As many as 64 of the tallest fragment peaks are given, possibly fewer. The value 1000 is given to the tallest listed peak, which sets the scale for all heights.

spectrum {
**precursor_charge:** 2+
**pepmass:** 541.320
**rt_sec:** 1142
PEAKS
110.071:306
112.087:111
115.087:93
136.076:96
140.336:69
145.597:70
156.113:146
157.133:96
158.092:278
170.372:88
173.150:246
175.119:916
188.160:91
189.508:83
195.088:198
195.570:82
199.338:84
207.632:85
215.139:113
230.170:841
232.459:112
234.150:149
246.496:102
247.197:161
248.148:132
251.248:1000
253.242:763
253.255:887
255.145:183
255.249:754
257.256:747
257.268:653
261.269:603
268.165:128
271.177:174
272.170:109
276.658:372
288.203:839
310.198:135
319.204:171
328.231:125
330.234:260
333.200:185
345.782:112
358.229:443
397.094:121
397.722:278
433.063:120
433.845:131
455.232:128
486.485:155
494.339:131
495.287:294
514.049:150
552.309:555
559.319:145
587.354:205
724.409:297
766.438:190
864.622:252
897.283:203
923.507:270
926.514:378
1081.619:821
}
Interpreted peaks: [(175.119, "y1+"), (230.170, "tag ion"), (288.203, "y2+"), (552.309, "b3+"), (358.229, "b1+"), (110.071, "imm. H"), (724.409, "y6+"), (495.287, "b2+"), (158.092, "y1-NH3+"), (397.722, "b5++"), (330.234, "a1+"), (587.354, "y5+"), (333.200, "b4++"), (271.177, "y2-NH3+"), (112.087, "imm. R-NH3")]
Putative IDs: {"[TMT6plex]-QHGIEIR": "95%"}
Mods: a TMT 6/10/11-plex tag on the N-terminus
Elemental formula: C44[13C]4H81N14[15N]O13
Bond coverage: 6 of 6
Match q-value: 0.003
Order not shown by the fragments: none

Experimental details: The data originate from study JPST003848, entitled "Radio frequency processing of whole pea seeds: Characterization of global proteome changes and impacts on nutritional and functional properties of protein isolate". The biological source of the sample is Lathyrus oleraceus subsp. oleraceus. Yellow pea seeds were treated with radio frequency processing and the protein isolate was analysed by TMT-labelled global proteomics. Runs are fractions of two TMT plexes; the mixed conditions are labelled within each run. Sample details: material: seed protein isolate. Proteins were cut into peptides with trypsin. Acquisition was done on Q Exactive.